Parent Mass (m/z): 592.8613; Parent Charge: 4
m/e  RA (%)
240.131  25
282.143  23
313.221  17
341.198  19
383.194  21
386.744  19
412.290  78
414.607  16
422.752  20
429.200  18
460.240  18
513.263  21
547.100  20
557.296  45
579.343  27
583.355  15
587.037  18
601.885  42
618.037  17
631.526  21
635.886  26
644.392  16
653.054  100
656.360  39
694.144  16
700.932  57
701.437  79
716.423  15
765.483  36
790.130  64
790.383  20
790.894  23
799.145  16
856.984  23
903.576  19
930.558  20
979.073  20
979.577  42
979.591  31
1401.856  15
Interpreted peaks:
903.576  y7
601.885  y10^2
700.932  y12^2
930.558  y16^2
979.073  y17^2
653.054  y17^3
313.221  b3
412.290  b4
429.200  internal-PTTE
460.240  internal-TTEK
701.437  y12^2 iso1
979.577  y17^2 iso1
Likeliest peptide: ALKVPTTEKPTVTVNFRKLLL
Match probability: 90%
Modifications: none
Molecular formula: C110H190N28O29
Precursor mass error: -3.9 ppm
Source protein: Eukaryotic translation initiation factor 4 gamma 1 (Eif4g1, Q6NZJ6)
Residues: 828-848
Order not shown by the fragments: A1-K3, T6-K9, P10-T11, V12-V14, N15-L21

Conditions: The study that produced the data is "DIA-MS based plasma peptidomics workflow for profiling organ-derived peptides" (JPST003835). The origin of the sample is Mus musculus. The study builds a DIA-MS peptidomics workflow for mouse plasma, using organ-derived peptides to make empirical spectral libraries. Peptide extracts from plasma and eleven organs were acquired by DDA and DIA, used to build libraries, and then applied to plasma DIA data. Experimental condition: material: kidney; extract: endogenous peptide extract. Undigested sample; no protease applied. The mass spectrometer was timsTOF HT.